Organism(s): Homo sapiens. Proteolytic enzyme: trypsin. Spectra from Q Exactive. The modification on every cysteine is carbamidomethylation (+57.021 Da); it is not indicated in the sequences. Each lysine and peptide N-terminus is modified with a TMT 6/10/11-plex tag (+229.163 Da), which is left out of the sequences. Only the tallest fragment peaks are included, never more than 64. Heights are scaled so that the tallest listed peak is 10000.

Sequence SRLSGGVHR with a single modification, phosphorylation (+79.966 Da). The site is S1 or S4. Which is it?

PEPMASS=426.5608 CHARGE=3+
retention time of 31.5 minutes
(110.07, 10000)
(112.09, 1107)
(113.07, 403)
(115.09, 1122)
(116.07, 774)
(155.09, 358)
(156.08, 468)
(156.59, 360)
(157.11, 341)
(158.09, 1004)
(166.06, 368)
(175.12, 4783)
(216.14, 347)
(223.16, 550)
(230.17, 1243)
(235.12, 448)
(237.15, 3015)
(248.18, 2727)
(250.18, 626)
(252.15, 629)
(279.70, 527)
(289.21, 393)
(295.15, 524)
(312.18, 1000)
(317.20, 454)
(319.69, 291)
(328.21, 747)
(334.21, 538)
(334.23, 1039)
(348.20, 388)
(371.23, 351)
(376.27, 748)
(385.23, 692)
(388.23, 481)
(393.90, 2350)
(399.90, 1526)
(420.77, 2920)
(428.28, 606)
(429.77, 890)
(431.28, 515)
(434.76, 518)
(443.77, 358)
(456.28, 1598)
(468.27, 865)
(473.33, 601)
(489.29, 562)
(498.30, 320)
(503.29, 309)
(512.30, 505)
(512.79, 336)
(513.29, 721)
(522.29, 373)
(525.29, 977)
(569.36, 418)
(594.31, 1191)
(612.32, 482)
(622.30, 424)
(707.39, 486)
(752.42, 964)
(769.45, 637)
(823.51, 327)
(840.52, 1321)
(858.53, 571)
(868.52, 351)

The site of modification is S4; the peptide is SRLS(+79.97)GGVHR. It is S4, and not S1, that fits b2++ at 237.15 and b1 at 317.20.

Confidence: 99%
Ion assignments:
110.07: immonium H
112.09: immonium R-NH3
156.59: y2++
157.11: y1-H2O
158.09: y1-NH3
175.12: y1
230.17: whole tag
237.15: b2++
289.21: a1
295.15: y2-NH3
312.18: y2
317.20: b1
328.21: b4-H3PO4++
385.23: b6-H3PO4++
393.90: precursor-H3PO4+++
434.76: b7-H3PO4++
456.28: b2-NH3
468.27: y4
503.29: b8-H3PO4++
525.29: y5
569.36: b3-NH3
594.31: y6-H3PO4
707.39: y7-H3PO4
769.45: b6-H3PO4
868.52: b7-H3PO4